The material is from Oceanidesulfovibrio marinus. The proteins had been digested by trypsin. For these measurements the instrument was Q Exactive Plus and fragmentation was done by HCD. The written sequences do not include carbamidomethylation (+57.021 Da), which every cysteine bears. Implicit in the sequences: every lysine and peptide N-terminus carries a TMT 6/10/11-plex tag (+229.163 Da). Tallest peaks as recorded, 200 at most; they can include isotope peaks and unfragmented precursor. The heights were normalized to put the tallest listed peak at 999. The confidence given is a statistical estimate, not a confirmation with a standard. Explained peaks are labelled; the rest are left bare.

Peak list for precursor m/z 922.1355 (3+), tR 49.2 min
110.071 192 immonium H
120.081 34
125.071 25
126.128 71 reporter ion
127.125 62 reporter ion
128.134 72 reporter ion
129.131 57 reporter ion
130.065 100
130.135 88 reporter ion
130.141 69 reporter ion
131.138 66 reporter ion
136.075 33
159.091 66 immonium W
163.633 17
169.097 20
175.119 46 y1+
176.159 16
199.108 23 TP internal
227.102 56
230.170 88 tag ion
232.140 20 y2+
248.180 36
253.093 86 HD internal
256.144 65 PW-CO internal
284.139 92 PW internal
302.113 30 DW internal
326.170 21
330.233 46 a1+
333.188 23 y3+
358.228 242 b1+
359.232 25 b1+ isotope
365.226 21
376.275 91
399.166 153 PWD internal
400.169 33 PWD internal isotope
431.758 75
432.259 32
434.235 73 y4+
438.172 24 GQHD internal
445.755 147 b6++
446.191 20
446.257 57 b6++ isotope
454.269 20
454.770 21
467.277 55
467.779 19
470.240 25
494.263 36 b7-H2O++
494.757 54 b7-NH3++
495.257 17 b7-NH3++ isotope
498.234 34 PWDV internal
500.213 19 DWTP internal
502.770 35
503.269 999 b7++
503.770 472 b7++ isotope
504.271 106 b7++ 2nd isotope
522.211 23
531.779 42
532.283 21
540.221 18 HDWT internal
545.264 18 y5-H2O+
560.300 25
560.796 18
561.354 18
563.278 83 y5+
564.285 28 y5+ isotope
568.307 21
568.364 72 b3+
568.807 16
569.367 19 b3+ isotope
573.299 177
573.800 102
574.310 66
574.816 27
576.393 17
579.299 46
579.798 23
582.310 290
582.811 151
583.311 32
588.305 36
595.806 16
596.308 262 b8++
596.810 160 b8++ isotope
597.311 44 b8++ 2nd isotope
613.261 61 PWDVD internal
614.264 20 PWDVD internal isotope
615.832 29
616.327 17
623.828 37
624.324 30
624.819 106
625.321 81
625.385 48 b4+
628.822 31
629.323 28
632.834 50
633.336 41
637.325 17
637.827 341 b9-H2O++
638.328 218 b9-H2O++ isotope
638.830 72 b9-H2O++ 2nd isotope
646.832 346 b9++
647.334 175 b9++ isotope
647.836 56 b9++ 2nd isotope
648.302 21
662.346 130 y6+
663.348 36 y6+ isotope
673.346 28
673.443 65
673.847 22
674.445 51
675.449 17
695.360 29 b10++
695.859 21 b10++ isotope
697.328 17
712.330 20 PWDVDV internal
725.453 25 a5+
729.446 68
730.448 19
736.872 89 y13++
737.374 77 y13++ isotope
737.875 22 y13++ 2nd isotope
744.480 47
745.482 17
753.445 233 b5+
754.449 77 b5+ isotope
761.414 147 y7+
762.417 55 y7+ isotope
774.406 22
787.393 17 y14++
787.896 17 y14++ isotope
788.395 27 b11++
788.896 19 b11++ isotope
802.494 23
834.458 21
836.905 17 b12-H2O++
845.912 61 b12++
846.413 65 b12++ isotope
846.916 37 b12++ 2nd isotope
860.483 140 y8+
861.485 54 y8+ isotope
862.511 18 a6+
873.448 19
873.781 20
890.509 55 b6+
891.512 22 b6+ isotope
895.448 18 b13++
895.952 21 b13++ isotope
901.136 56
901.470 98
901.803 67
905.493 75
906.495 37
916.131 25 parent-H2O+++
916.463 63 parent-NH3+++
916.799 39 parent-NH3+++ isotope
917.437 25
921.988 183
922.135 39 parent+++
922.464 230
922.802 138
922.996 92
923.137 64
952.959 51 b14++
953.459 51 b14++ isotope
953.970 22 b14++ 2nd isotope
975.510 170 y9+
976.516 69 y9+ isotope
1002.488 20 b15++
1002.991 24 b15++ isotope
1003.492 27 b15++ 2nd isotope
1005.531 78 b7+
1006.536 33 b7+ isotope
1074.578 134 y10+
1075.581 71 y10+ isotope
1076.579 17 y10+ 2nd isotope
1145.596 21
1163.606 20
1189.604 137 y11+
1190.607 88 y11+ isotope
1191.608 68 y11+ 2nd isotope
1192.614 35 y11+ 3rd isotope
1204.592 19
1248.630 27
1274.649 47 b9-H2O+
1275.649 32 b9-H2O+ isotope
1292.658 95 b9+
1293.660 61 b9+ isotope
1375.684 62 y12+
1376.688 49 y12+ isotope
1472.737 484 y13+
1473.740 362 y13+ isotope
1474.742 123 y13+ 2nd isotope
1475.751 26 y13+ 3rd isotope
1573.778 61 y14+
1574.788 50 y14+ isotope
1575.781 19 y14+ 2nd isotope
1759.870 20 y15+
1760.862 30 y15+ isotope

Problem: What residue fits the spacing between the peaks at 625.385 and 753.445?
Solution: The difference is 128.060, which corresponds to glutamine (Q), residue mass 128.059.

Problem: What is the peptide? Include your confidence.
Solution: QPLGQHDWTPWDVDVVVETTGR
Match confidence: confident

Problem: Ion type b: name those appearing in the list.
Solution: b1, b3, b4, b5, b6, b7, b8, b9, b10, b11, b12, b13, b14 and b15.